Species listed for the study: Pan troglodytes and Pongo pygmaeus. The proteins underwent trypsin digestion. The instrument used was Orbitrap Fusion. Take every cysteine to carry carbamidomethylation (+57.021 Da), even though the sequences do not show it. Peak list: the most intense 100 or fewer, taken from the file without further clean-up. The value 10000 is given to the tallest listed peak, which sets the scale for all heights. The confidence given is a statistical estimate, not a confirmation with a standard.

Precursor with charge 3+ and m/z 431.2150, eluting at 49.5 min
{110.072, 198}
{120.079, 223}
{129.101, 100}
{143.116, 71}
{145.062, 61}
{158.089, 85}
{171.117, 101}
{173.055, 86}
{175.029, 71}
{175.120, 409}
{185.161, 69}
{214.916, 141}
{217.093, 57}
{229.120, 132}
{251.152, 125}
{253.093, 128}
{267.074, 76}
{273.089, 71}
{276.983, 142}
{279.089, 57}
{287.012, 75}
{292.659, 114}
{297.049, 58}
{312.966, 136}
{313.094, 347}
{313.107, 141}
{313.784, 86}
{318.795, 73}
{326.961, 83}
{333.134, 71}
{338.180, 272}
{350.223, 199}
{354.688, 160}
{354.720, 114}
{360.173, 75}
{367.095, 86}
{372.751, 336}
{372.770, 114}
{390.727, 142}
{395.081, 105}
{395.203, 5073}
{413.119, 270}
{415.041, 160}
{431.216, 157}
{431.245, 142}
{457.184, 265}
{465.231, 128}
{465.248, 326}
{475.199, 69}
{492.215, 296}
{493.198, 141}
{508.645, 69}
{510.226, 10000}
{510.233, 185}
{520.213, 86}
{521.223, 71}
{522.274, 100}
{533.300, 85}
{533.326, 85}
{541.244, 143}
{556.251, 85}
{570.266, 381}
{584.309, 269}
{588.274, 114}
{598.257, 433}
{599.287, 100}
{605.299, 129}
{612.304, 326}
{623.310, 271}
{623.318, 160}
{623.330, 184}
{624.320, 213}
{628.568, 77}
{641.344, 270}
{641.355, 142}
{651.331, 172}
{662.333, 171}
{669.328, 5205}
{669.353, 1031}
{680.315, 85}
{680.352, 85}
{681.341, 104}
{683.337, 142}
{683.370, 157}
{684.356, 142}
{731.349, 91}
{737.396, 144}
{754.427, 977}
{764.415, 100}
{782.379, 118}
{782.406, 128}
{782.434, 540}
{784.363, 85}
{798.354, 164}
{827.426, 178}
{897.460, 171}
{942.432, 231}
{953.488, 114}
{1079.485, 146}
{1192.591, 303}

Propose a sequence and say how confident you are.
VLHDFGLDGYR (99%)

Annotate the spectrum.
175.12  y1+
338.18  y2+
395.20  y3+
510.23  y4+
623.32  y5+
942.43  y8+
1079.49  y9+
1192.59  y10+
350.22  b3+
465.25  b4+
612.30  b5+
669.33  b6+
782.41  b7+
897.46  b8+
492.22  y4-H2O+
493.20  y4-NH3+
605.30  y5-H2O+
662.33  y6-H2O+
588.27  y10-NH3++
651.33  b6-H2O+
764.42  b7-H2O+
641.34  a6+
754.43  a7+
145.06  int. DG-CO
173.06  int. DG
229.12  int. LD
251.15  int. LH
253.09  int. HD
457.18  int. HDFG
110.07  immonium H
120.08  immonium F